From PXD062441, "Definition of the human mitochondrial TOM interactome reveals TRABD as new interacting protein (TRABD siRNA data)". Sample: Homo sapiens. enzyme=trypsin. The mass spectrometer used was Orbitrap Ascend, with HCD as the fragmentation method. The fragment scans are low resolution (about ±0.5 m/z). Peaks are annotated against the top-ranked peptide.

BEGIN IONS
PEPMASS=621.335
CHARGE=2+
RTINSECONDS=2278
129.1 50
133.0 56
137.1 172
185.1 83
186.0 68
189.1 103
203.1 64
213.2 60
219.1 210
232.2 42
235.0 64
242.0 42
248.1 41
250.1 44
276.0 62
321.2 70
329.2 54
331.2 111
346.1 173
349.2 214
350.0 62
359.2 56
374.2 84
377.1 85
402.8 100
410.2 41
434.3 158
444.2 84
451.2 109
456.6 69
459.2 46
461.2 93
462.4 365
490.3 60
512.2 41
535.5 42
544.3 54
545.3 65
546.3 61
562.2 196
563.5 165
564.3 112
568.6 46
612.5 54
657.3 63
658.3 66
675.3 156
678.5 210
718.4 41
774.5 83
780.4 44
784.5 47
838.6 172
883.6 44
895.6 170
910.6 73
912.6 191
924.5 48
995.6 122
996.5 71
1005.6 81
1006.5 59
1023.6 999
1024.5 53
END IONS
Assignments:
| m/z | ion |
|---|---|
| 219.1 | y2 +LS |
| 564.3 | y5 +C[Carbamidomethyl]GQ |
| 780.4 | y7 +TD |
| 250.1 | b2 +K[Label:13C(6)15N(2)]I |
| 349.2 | b3 +V |
| 462.4 | b4 +I |
| 563.5 | b5 +T |
| 678.5 | b6 +D |
| 838.6 | b7 +C[Carbamidomethyl] |
| 895.6 | b8 +G |
| 1023.6 | b9 +Q |
| 329.2 | y3-H2O |
| 232.2 | b2-H2O |
| 1005.6 | b9-H2O |
| 321.2 | a3 |
| 535.5 | a5 |
| 995.6 | a9 |
| 612.5 | parent-H2O^2 |
| 1024.5 | b9 isotope |
Best match: K[Label:13C(6)15N(2)]IVITDC[Carbamidomethyl]GQLS
Certainty: firm, 99%
Modifications: a heavy SILAC label on K1 and carbamidomethylation on C7
Bond coverage: 8 of 10
Protein: Peptidyl-prolyl cis-trans isomerase F, mitochondrial (PPIF, P30405)
Protein positions: 197-207
Species: Homo sapiens
Precursor neutral mass: 1240.655 Da
Order not fixed by the main ion series: K1-I2, L10-S11